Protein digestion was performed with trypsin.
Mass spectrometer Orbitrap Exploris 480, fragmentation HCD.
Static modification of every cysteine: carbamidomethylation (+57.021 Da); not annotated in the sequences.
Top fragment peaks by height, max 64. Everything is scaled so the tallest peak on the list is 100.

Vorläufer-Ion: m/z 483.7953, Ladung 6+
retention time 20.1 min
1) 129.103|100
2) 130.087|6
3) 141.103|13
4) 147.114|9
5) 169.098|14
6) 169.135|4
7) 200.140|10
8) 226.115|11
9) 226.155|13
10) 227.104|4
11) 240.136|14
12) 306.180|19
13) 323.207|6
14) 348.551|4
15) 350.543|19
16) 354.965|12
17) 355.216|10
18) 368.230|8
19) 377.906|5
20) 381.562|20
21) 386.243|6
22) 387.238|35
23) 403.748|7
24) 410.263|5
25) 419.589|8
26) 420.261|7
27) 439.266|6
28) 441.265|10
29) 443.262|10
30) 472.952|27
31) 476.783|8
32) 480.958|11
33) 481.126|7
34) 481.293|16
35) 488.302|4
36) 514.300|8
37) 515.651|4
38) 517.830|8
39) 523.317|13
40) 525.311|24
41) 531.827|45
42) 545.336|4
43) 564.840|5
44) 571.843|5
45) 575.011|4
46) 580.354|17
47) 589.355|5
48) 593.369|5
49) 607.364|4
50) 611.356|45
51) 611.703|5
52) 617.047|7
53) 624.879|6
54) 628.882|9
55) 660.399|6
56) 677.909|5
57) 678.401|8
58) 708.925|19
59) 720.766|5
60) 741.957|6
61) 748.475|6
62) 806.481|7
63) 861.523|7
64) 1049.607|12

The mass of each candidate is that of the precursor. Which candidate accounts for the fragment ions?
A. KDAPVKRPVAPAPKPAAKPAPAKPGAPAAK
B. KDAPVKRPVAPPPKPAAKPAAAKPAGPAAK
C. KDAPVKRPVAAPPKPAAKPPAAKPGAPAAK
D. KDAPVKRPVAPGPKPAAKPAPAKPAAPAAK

Pick B, KDAPVKRPVAPPPKPAAKPAAAKPAGPAAK.

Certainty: very strong, 99%
Peaks accounted for:
y1-H2O	129.103
y1-NH3	130.087
int(AP-CO)	141.103
y1	147.114
int(AP)	169.098
y2-H2O	200.140
int(PK)	226.155
b2-NH3	227.104
int(PAA)	240.136
y7++	306.180
int(PPK)	323.207
y12+++	350.543
y4-H2O	368.230
y4	386.243
b11+++	387.238
b12+++	419.589
int(PPPK)	420.261
int(PAAAK)	439.266
y10++	441.265
y5	443.262
y16+++	472.952
y11++	476.783
parent-NH3^6	480.958
parent-NH3^6 isotope	481.126
parent-NH3^6 2nd isotope	481.293
y6	514.300
y17+++	515.651
b10-NH3++	523.317
y12++	525.311
b10++	531.827
b11-NH3++	571.843
b11++	580.354
y13++	589.355
y7	611.356
b18+++	617.047
y14++	624.879
b12++	628.882
y15++	660.399
y16++	708.925
y12	1049.607